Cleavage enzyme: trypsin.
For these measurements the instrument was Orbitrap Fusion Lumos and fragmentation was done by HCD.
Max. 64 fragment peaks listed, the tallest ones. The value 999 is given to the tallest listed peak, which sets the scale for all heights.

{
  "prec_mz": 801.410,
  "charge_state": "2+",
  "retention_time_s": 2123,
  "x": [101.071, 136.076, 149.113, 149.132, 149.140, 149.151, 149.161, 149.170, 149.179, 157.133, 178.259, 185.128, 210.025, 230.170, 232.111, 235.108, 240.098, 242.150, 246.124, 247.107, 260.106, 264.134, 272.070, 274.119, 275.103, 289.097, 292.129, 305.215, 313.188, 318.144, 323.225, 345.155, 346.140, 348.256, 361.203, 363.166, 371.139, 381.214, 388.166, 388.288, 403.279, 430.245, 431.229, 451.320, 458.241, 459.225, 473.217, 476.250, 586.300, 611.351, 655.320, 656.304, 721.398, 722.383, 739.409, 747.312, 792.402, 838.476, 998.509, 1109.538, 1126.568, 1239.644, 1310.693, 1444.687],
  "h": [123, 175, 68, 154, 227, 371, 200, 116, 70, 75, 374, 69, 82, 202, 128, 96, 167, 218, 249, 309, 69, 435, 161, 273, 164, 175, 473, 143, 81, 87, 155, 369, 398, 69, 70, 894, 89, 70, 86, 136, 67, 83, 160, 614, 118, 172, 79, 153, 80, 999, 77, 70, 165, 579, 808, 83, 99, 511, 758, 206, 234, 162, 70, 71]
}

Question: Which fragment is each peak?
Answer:
y1+ 451.32
y2+ 611.35
y3+ 739.41
y4+ 838.48
y5+ 998.51
y6+ 1126.57
y7+ 1239.64
y8+ 1310.69
b2+ 292.13
b3+ 363.17
b4+ 476.25
y3-H2O+ 721.40
y3-NH3+ 722.38
y6-NH3+ 1109.54
b2-H2O+ 274.12
b2-NH3+ 275.10
b3-H2O+ 345.16
b3-NH3+ 346.14
b4-H2O+ 458.24
b4-NH3+ 459.23
b5-H2O+ 586.30
b6-NH3+ 747.31
a1+ 101.07
a2+ 264.13
parent-H2O++ 792.40
int. AL-CO 157.13
int. AL 185.13
int. C[Carbamidomethyl]V-CO 232.11
int. YA 235.11
int. LQ 242.15
int. C[Carbamidomethyl]V 260.11
int. QC[Carbamidomethyl] 289.10
int. ALQ 313.19
int. QC[Carbamidomethyl]V 388.17
int. ALQC[Carbamidomethyl] 473.22
imm(Y) 136.08
tag ion 305.22

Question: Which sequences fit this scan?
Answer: QYALQC[Carbamidomethyl]VQC[Carbamidomethyl]K[TMTpro], probability 99%

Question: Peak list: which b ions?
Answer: b2, b3 and b4.

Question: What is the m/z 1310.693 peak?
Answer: Ion: y8+. m/z: 1310.693. Corresponds to the last 8 residues (ALQCVQCK), charge 1+.